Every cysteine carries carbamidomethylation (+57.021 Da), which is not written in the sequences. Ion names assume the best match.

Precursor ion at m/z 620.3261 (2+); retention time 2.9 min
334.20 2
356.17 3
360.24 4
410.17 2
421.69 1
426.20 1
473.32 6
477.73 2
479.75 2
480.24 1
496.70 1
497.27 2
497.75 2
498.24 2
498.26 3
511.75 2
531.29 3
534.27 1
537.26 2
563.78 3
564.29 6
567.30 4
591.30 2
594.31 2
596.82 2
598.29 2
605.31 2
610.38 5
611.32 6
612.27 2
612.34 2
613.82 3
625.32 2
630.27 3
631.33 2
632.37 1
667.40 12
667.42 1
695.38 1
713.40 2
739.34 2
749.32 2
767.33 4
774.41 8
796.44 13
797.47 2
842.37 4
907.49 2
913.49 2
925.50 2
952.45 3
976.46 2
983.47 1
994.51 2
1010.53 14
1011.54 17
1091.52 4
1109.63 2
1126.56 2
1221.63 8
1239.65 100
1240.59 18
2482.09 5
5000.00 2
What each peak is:
360.24,y3
473.32,y4
610.38,y5
667.40,y6
334.20,y6(2+)
796.44,y7
1011.54,y9
1126.56,y10
563.78,y10(2+)
630.27,b6
767.33,b7
994.51,y9-17
497.27,y9-18(2+)
497.75,y9-17(2+)
426.20,b4-18
749.32,b7-18
611.32,prec-18(2+)
1239.65,prec
Peptide call: LDSQEGHIGKR
Posterior probability: 99%
Lower-ranked matches: none in contention
Modified residues: none
Chemical formula: C51H86N18O18
Error: +0.7 ppm
Bond coverage: 7 of 10
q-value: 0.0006
Order not fixed by the main ion series: S3-Q4, G9-R11

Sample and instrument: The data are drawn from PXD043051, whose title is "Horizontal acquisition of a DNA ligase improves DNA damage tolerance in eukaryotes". Species sampled: Adineta vaga. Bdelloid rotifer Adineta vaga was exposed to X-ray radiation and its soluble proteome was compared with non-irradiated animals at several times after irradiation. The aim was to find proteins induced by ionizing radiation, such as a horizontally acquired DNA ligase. Conditions of this sample: material: whole animal soluble protein extract. Digestion: trypsin. Instrument | timsTOF Pro.